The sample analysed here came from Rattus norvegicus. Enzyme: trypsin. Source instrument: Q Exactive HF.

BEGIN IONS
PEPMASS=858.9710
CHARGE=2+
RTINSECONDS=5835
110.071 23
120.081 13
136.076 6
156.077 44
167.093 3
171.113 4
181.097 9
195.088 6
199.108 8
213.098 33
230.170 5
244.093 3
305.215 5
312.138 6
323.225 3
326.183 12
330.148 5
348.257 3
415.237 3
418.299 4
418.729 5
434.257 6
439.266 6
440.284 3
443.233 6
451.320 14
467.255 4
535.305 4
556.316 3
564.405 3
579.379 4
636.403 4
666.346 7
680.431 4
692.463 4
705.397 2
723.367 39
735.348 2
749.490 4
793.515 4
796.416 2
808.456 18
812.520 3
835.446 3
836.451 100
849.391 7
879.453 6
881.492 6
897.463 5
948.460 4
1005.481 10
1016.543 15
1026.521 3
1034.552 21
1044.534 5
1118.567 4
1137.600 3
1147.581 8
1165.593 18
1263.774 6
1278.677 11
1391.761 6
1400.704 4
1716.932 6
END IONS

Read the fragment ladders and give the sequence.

At charge 2+, a precursor m/z of 858.9710 gives a neutral mass of 1715.927 Da.

Reading from the C-terminal end, the y series starts at water plus a proton (19.018):
y1 156.077: +137.059 = H
y2 213.098: +57.021 = G
y3 326.183: +113.085 = L/I
y4 439.266: +113.083 = L/I
y? 881.492: +442.226 = a gap, left open
How far from the last y ion to MH+? 835.44 = a gap, left open

The b ladder begins at 1.007 (a proton) and is read from the N-terminus:
b1 434.257: +433.250 = E with the terminal +304.21
b2 535.305: +101.048 = T
b3 666.346: +131.041 = M
b4 723.367: +57.021 = G
b5 836.451: +113.084 = L/I
b7 1034.552: +198.101 = a gap that fits P + T (order open)
b8 1165.593: +131.041 = M
b9 1278.677: +113.084 = L/I
b10 1391.761: +113.084 = L/I
Last b ion to whole peptide (MH+, less water): 307.16 = a gap, left open

Reading, N- to C-terminus: (tmtpro)-ETMGL[gap 198.101]MLLLGH (unresolved stretches are given as masses). Any L could be I.

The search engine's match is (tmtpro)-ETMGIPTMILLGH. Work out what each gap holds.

198.101: PT, 198.100 by calculation
Total: 1715.927 Da calculated, 1715.927 Da from the precursor.

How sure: confident, 99%
Marked peaks:
836.451 b5
156.077 y1
723.367 b4
213.098 y2
110.071 imm H
1034.552 b7
808.456 a5
1165.593 b8
1016.543 b7-H2O
326.183 y3
1278.677 b9
181.097 int. PT-H2O
1147.581 b8-H2O
199.108 int. PT
666.346 b3
434.257 b1
439.266 y4
195.088 y2-H2O
312.138 int. PTM-H2O
881.492 y8
443.233 int. IPTM
1391.761 b10
1716.932 prec
330.148 int. PTM
305.215 intact tag
535.305 b2
171.113 int. GI
556.316 int. PTMIL
1137.600 a8